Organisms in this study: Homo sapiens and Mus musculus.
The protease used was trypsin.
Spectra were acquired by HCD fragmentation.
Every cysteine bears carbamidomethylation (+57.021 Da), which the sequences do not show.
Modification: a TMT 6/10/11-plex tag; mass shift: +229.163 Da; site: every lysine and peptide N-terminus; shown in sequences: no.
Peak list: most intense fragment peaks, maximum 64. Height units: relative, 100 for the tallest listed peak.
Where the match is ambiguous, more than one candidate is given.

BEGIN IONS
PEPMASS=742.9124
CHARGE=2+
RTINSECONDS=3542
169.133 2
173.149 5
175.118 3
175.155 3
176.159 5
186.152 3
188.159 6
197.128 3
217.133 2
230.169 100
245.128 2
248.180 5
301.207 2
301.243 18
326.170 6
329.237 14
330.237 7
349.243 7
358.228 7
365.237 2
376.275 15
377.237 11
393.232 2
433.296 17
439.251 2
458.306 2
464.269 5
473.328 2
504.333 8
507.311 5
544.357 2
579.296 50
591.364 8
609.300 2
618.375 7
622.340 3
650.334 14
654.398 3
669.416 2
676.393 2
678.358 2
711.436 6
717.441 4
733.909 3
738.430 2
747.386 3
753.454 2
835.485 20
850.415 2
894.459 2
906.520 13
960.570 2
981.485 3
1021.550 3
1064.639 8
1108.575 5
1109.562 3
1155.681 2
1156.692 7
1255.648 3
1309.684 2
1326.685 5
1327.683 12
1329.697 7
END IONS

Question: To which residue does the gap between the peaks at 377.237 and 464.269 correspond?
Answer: The interval measures 87.032 and matches serine (S), residue mass 87.032.

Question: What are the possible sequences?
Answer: FSDAPFSAGK (0.99)

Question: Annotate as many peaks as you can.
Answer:
- cleaved tag, 230.17
- a(1), 349.24
- y(1), 376.28
- b(1), 377.24
- y(2), 433.30
- b(2), 464.27
- y(3), 504.33
- b(3), 579.30
- y(4), 591.36
- a(4), 622.34
- b(4), 650.33
- p-H2O++, 733.91
- y(5), 738.43
- b(5), 747.39
- y(6), 835.49
- b(6), 894.46
- y(7), 906.52
- b(7), 981.49
- y(8), 1021.55
- y(9), 1108.58

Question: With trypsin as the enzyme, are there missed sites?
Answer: Count: 0.

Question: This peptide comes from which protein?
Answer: GPI alpha-1,4-mannosyltransferase I, stabilizing subunit (Pigx, Q99LV7, Mus musculus), residues 24 to 33.

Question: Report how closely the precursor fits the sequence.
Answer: Calculated m/z: 742.9111; error: +1.7 ppm.